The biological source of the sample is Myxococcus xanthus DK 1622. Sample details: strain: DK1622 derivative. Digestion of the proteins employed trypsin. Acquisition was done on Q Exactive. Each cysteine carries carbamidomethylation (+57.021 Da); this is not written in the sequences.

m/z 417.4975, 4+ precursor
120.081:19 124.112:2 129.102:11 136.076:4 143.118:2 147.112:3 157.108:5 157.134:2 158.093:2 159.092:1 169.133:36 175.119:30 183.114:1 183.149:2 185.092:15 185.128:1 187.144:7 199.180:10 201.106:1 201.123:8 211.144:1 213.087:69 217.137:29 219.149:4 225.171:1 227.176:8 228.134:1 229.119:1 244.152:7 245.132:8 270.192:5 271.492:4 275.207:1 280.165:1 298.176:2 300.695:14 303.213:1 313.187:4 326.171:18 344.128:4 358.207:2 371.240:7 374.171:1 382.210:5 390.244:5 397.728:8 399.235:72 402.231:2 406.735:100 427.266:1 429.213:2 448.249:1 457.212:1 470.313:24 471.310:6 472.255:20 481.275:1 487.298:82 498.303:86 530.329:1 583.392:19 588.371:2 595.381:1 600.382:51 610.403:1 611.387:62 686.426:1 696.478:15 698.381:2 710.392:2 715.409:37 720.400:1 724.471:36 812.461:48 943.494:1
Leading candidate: RIEVLLMPDLPSKR
Probability correct: 0.99
Alternative assignments: n/a
Mods: none
Theoretical neutral mass: 1665.9600 Da
Precursor error: +0.5 ppm
Explained intensity: 86%
Backbone bonds with an ion: 12 of 13
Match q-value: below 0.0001
Protein match: Chemotaxis MotB protein (MXAN_7037, Q1CWS3)
Position in protein: 255-268
Neutral mass: 1665.961 Da
Interpreted peaks:
175.119 → y1
303.213 → y2
390.244 → y3
487.298 → y4
244.152 → y4++
600.382 → y5
300.695 → y5++
715.409 → y6
358.207 → y6++
812.461 → y7
406.735 → y7++
271.492 → y7+++
943.494 → y8
472.255 → y8++
270.192 → b2
399.235 → b3
498.303 → b4
611.387 → b5
724.471 → b6
157.108 → y1-H2O
158.093 → y1-NH3
698.381 → y6-NH3
397.728 → y7-H2O++
382.210 → b3-NH3
481.275 → b4-NH3
371.240 → a3
583.392 → a5
696.478 → a6
183.149 → int(LP-CO)
185.092 → int(PS)
199.180 → int(LL-CO)
201.123 → int(EV-CO)
211.144 → int(LP)
213.087 → int(PD)
217.137 → int(LM-CO)
227.176 → int(LL)
229.119 → int(EV)
245.132 → int(LM)
280.165 → int(LPS-H2O)
298.176 → int(LPS)
313.187 → int(PSK)
326.171 → int(PDL)
344.128 → int(MPD)
457.212 → int(LMPD)